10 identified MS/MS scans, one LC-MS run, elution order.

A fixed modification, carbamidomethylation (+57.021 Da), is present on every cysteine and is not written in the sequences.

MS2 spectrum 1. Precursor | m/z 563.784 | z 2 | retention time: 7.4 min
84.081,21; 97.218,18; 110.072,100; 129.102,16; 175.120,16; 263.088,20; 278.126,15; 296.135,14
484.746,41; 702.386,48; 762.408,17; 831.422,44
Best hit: SAHEGGVTNVR
Estimated confidence: 0.90
PTMs: none; Calculated mass: 1125.5527 Da; Share of listed intensity explained: 75%
Matched peaks:
- immonium H, 110.07
- y1, 175.12
- b3-H2O, 278.13
- b3, 296.14
- y9++, 484.75
- y7, 702.39
- y8, 831.42

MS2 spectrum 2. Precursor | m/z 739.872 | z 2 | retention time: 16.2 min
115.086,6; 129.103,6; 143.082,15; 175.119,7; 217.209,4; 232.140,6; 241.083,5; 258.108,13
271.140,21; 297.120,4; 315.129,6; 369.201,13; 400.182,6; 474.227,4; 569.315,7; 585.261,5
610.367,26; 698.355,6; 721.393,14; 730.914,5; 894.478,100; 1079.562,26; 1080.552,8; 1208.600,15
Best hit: AAQEGQPVESLHGR
Estimated confidence: 0.99
PTMs: none; Calculated mass: 1477.7274 Da; Share of listed intensity explained: 78%
Matched peaks:
- a2, 115.09
- b2, 143.08
- y1, 175.12
- y2, 232.14
- internal QE, 258.11
- b3, 271.14
- internal QEG-H2O, 297.12
- internal QEG, 315.13
- y3, 369.20
- b4, 400.18
- y5, 569.32
- b6, 585.26
- y6, 698.36
- y8, 894.48
- y10, 1079.56
- y11, 1208.60

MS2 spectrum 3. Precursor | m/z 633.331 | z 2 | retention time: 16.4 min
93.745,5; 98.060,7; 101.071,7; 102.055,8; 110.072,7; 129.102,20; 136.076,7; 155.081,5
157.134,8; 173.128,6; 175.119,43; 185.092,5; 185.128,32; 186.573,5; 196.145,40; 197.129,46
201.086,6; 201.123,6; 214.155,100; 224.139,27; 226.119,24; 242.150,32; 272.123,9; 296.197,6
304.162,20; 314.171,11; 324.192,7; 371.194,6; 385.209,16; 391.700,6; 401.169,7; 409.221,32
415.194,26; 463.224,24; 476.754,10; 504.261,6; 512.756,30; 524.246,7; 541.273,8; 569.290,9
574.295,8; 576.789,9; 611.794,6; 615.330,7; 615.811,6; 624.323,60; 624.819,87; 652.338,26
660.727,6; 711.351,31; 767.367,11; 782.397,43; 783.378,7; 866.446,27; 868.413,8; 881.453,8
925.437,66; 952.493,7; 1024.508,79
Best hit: QIVGTDKDAYR
Estimated confidence: 0.99
PTMs: none; Calculated mass: 1264.6412 Da; Share of listed intensity explained: 56%
Matched peaks:
- a1, 101.07
- immonium Y, 136.08
- y1, 175.12
- a2, 214.16
- b2-H2O, 224.14
- b2, 242.15
- b3-NH3, 324.19
- y3, 409.22
- y8++, 463.22
- y9++, 512.76
- y4, 524.25
- y10++, 569.29
- precursor-H2O++, 624.32
- precursor-NH3++, 624.82
- y5, 652.34
- y6, 767.37
- y7, 868.41
- y8, 925.44
- y9, 1024.51

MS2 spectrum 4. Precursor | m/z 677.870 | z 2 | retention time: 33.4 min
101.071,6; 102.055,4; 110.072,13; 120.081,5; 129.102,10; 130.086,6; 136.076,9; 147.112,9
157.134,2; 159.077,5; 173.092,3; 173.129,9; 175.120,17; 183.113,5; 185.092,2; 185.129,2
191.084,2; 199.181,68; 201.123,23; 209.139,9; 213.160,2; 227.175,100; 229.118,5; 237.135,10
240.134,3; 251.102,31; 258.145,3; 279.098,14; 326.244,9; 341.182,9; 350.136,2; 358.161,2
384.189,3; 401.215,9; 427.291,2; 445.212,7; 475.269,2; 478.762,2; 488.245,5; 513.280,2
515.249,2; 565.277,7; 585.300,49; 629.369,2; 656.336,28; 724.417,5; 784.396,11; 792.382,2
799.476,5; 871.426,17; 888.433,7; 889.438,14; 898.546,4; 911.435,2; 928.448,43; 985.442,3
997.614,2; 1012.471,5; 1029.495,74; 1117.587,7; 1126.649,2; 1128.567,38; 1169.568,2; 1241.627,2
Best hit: LLVTGSQAPSPER
Estimated confidence: 0.99
PTMs: none; Calculated mass: 1353.7252 Da; Share of listed intensity explained: 71%
Matched peaks:
- immonium Q, 101.07
- immonium E, 102.06
- internal TG, 159.08
- internal VT-CO, 173.13
- y1, 175.12
- internal VT-H2O, 183.11
- internal PS, 185.09
- a2, 199.18
- internal VT, 201.12
- internal LV, 213.16
- b2, 227.18
- internal VTG-H2O, 240.13
- internal VTG, 258.15
- b3, 326.24
- y3-NH3, 384.19
- y3, 401.22
- b4, 427.29
- y4, 488.25
- y10++, 515.25
- y5, 585.30
- y6, 656.34
- y7, 784.40
- y8, 871.43
- y9, 928.45
- y10-NH3, 1012.47
- y10, 1029.50
- y11, 1128.57

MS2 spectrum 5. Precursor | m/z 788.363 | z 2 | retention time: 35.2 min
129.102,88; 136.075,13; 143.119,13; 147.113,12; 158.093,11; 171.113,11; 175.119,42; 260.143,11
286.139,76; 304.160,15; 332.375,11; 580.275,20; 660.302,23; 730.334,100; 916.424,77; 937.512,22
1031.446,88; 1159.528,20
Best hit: VADMKDWPAEEER
Estimated confidence: 0.99
PTMs: none; Calculated mass: 1574.7035 Da; Share of listed intensity explained: 78%
Matched peaks:
- a2, 143.12
- y1-NH3, 158.09
- b2, 171.11
- y1, 175.12
- internal MK, 260.14
- b3, 286.14
- y2, 304.16
- y9++, 580.28
- b6, 660.30
- y6, 730.33
- y7, 916.42
- y8, 1031.45
- y9, 1159.53

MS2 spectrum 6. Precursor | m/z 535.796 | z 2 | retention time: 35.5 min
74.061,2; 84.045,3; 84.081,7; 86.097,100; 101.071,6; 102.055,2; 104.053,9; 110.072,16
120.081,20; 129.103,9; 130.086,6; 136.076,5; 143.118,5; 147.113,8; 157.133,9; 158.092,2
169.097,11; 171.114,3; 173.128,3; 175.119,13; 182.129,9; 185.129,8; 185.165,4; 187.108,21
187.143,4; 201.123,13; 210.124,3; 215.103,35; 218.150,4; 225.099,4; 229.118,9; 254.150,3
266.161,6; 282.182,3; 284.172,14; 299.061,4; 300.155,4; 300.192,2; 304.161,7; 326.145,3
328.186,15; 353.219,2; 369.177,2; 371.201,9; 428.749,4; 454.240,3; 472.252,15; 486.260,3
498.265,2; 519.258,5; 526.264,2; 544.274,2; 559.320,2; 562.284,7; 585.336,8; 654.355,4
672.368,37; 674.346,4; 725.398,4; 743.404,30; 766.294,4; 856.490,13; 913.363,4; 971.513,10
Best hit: VDLASITSHK
Estimated confidence: 0.99
PTMs: none; Calculated mass: 1069.5768 Da; Share of listed intensity explained: 73%
Matched peaks:
- immonium T, 74.06
- immonium K-NH3, 84.08
- immonium L/I, 86.10
- immonium H, 110.07
- y1-H2O, 129.10
- y1-NH3, 130.09
- y1, 147.11
- internal LA-CO, 157.13
- internal SI-CO, 173.13
- internal LA, 185.13
- a2, 187.11
- internal SI, 201.12
- b2, 215.10
- internal SH, 225.10
- internal DL, 229.12
- y2-H2O, 266.16
- y2, 284.17
- internal DLA, 300.16
- a3, 300.19
- internal TSH, 326.15
- b3, 328.19
- y3, 371.20
- y8++, 428.75
- y4-H2O, 454.24
- y4, 472.25
- b5, 486.26
- y5, 585.34
- y6-H2O, 654.36
- y6, 672.37
- y7-H2O, 725.40
- y7, 743.40
- y8, 856.49
- y9, 971.51

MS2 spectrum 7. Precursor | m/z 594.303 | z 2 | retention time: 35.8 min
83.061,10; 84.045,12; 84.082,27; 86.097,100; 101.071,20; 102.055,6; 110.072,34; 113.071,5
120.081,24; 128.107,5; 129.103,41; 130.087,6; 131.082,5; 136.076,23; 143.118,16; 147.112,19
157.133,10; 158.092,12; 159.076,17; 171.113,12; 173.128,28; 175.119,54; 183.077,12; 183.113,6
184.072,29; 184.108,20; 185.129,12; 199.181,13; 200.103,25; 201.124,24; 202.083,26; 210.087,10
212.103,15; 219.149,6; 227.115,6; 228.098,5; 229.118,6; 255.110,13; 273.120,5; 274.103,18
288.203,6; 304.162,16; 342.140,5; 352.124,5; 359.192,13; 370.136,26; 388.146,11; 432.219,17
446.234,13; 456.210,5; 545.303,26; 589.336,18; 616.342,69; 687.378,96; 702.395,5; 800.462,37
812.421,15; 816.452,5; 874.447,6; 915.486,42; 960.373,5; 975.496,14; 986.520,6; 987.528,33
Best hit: GGSADLAALQER
Estimated confidence: 0.99
PTMs: none; Calculated mass: 1186.5942 Da; Share of listed intensity explained: 58%
Matched peaks:
- immonium E-H2O, 84.05
- immonium L/I, 86.10
- immonium Q, 101.07
- immonium E, 102.06
- internal SA-CO, 131.08
- internal LA-CO, 157.13
- y1-NH3, 158.09
- internal SA, 159.08
- y1, 175.12
- b3-H2O, 184.07
- internal LA, 185.13
- internal DL-CO, 201.12
- b3, 202.08
- internal DL, 229.12
- b4-H2O, 255.11
- b4, 273.12
- internal SAD, 274.10
- y2, 304.16
- b5-H2O, 370.14
- b5, 388.15
- y3, 432.22
- y4, 545.30
- y5, 616.34
- y6, 687.38
- y7, 800.46
- y8, 915.49
- y9, 986.52

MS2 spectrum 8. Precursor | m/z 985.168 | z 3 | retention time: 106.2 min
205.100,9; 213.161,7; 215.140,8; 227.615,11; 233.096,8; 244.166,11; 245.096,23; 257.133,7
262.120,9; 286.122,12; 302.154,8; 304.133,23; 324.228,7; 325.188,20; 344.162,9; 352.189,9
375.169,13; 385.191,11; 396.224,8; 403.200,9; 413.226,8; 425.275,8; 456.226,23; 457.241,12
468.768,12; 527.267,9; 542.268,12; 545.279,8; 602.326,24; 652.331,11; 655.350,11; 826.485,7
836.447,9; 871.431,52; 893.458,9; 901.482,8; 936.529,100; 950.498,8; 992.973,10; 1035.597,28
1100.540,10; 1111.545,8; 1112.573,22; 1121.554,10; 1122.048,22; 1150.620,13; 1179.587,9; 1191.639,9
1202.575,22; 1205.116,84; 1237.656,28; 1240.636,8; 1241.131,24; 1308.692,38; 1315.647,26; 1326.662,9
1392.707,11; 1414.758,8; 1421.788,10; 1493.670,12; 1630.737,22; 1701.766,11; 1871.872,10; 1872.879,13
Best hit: AVMTAAPLLTIGLAHCDLSFPGDEGLAGR
Estimated confidence: 0.90
PTMs: only the fixed ones; Calculated mass: 2952.4837 Da; Share of listed intensity explained: 42%
Matched peaks:
- internal MTA-H2O, 286.12
- b3, 302.15
- internal MTA, 304.13
- internal PLL, 324.23
- internal MTAA, 375.17
- b4-H2O, 385.19
- b4, 403.20
- internal PLLT, 425.28
- b5-H2O, 456.23
- b6-H2O, 527.27
- b6, 545.28
- y6, 602.33
- y9, 871.43
- y19++, 992.97
- y23++, 1205.12
- y24++, 1240.64
- b24++, 1241.13
- y13-H2O, 1315.65
- y26++, 1326.66
- y14, 1493.67
- y15, 1630.74
- y16, 1701.77
- y18, 1871.87
- y18 isotope, 1872.88

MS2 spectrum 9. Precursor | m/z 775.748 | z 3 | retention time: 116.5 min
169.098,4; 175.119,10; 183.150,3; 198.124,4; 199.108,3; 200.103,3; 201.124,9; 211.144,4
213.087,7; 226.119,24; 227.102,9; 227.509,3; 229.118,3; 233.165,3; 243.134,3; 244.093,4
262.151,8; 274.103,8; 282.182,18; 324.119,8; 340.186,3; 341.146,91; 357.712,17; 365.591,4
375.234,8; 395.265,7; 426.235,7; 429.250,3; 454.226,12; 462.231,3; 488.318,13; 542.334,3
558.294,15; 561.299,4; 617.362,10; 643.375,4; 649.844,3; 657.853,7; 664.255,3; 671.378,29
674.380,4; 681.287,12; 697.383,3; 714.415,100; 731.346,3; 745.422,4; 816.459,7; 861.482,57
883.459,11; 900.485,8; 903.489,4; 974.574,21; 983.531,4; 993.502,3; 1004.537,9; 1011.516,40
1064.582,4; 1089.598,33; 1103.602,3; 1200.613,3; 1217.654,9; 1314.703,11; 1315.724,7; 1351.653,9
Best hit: LPALFEPDQPQDIFPELLSR
Estimated confidence: 0.90
PTMs: none; Calculated mass: 2324.2052 Da; Share of listed intensity explained: 83%
Matched peaks:
- internal PA, 169.10
- y1, 175.12
- a2, 183.15
- internal QP-CO, 198.12
- internal EP-CO, 199.11
- internal LS, 201.12
- b2, 211.14
- internal PD, 213.09
- internal QP, 226.12
- internal EP, 227.10
- internal DI, 229.12
- internal EL, 243.13
- internal DQ, 244.09
- y2, 262.15
- b3, 282.18
- internal PEL, 340.19
- internal PDQ, 341.15
- y6++, 357.71
- y3, 375.23
- b4, 395.27
- internal PALF, 429.25
- y4, 488.32
- b5, 542.33
- internal PALFE, 558.29
- y5, 617.36
- y11++, 657.85
- b6, 671.38
- internal PDQPQD, 681.29
- y6-NH3, 697.38
- y6, 714.42
- y7, 861.48
- b8, 883.46
- y8, 974.57
- b9-H2O, 993.50
- b9, 1011.52
- y9, 1089.60
- y10, 1217.65
- y11, 1314.70
- b12, 1351.65

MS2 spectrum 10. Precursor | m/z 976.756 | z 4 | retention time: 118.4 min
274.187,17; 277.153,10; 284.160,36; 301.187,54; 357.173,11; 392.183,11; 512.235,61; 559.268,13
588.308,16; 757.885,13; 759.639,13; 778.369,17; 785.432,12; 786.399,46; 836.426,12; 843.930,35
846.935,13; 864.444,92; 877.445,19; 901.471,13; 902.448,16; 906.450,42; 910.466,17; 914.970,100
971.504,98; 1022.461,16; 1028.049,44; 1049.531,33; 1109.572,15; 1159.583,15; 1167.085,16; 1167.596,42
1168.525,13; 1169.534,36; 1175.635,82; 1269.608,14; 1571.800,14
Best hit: TTVQEILKDFPEGLDYLITGVGTGGHITACAEELKK
Estimated confidence: 0.90
PTMs: only the fixed ones; Calculated mass: 3902.9976 Da; Share of listed intensity explained: 78%
Matched peaks:
- internal YL, 277.15
- b3-H2O, 284.16
- internal LDY, 392.18
- internal PEGLD, 512.24
- b5, 559.27
- b10++, 588.31
- y14++, 757.89
- b7, 785.43
- y15++, 786.40
- b15++, 843.93
- y17++, 864.44
- y7, 877.45
- y33++++, 901.47
- y18-NH3++, 906.45
- y26+++, 910.47
- y18++, 914.97
- y19++, 971.50
- y20++, 1028.05
- y9, 1049.53
- y21++, 1109.57
- y22++, 1167.09
- y22++ isotope, 1167.60
- b10, 1175.64
- b14, 1571.80

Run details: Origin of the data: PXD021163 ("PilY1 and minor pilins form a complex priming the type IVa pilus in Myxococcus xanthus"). The analysed material came from Myxococcus xanthus DK 1622. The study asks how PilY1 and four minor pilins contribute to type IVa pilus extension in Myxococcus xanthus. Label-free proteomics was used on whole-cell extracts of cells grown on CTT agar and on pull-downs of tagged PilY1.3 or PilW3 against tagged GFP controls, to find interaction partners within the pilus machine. Conditions of this sample: strain: DK1622 derivative. Protease used: trypsin. Run on Q Exactive.